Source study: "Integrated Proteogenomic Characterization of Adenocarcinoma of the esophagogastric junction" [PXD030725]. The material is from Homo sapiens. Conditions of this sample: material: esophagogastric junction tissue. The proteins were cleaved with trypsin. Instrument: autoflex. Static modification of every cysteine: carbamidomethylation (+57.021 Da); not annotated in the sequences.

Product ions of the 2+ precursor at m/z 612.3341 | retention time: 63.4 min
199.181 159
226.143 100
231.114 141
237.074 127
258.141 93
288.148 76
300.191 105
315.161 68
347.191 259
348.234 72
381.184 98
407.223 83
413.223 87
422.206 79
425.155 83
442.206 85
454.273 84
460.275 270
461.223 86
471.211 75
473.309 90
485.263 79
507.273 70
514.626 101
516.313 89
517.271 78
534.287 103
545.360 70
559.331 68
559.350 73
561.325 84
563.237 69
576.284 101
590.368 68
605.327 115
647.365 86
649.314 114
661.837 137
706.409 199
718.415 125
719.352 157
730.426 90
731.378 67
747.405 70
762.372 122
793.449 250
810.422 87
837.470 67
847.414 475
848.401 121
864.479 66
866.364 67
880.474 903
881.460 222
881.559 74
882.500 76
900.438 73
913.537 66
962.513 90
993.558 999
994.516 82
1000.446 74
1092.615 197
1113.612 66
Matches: {"MVLSSFVLAEK": 0.99}
Molecular formula: C56H94N12O16S
Backbone bonds with an ion: 8 of 10
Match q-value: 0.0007
Source protein: Fatty acid synthase (FASN, P49327)
Location: 2104-2114
Taxon: Homo sapiens
Specificity: one end was not made by the enzyme
Assigned peaks:
199.181 159 none
226.143 100 none
231.114 141 b2+
237.074 127 none
258.141 93 y2-H2O+
288.148 76 none
300.191 105 internal VLS
315.161 68 none
347.191 259 y3+
348.234 72 none
381.184 98 none
407.223 83 none
413.223 87 b4-H2O+
422.206 79 none
425.155 83 none
442.206 85 none
454.273 84 none
460.275 270 y4+
461.223 86 none
471.211 75 none
473.309 90 none
485.263 79 none
507.273 70 none
514.626 101 none
516.313 89 none
517.271 78 none
534.287 103 none
545.360 70 none
559.331 68 none
559.350 73 y5+
561.325 84 none
563.237 69 none
576.284 101 none
590.368 68 none
605.327 115 none
647.365 86 none
649.314 114 none
661.837 137 none
706.409 199 y6+
718.415 125 none
719.352 157 none
730.426 90 none
731.378 67 none
747.405 70 none
762.372 122 none
793.449 250 y7+
810.422 87 none
837.470 67 none
847.414 475 none
848.401 121 none
864.479 66 none
866.364 67 none
880.474 903 y8+
881.460 222 none
881.559 74 none
882.500 76 none
900.438 73 none
913.537 66 none
962.513 90 none
993.558 999 y9+
994.516 82 none
1000.446 74 none
1092.615 197 y10+
1113.612 66 none